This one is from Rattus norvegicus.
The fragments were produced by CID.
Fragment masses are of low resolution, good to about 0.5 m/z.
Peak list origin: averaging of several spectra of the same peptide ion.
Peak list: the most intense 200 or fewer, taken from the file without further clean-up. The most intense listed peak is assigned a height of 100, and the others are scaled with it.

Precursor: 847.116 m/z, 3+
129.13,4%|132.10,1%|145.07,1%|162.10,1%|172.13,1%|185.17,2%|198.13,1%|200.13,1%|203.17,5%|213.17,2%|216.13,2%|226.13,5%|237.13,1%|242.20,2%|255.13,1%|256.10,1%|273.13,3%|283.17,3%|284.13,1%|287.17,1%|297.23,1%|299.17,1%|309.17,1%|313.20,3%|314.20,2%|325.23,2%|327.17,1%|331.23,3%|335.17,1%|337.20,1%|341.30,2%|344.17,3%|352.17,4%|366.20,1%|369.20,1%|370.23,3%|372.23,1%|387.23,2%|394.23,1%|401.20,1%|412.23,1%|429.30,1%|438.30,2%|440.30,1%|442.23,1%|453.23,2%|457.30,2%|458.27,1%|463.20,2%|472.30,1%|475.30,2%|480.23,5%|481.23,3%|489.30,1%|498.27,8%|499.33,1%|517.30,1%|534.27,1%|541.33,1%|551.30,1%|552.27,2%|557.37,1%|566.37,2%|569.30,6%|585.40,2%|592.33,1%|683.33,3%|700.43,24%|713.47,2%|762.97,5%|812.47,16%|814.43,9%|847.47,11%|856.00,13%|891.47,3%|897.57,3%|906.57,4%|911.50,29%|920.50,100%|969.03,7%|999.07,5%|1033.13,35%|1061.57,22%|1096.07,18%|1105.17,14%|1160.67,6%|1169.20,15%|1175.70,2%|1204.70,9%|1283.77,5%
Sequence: VLKPGGLLFFWEHVSEPQGSQAL - secure, 99%
PTMs: none | Elemental formula: C120H179N29O32 | Monoisotopic mass: 2538.3271 Da | From protein: Thiol S-methyltransferase TMT1B (Tmt1b, Q562C4) | Protein positions: 163-185 | Taxon: Rattus norvegicus
Fragment matches:
| m/z | ion |
|---|---|
| 203.17 | y2 |
| 331.23 | y3 |
| 700.43 | y7 |
| 814.43 | y22^3 |
| 213.17 | b2 |
| 438.30 | b4 |
| 552.27 | b6 |
| 463.20 | b9^2 |
| 762.97 | b13^2 |
| 856.00 | b15^2 |
| 920.50 | b16^2 |
| 969.03 | b17^2 |
| 1033.13 | b18^2 |
| 1061.57 | b19^2 |
| 1105.17 | b20^2 |
| 1169.20 | b21^2 |
| 1204.70 | b22^2 |
| 585.40 | y6-H2O |
| 911.50 | b16-H2O^2 |
| 1096.07 | b20-H2O^2 |
| 897.57 | a9 |
| 812.47 | b14^2 or y8-NH3 |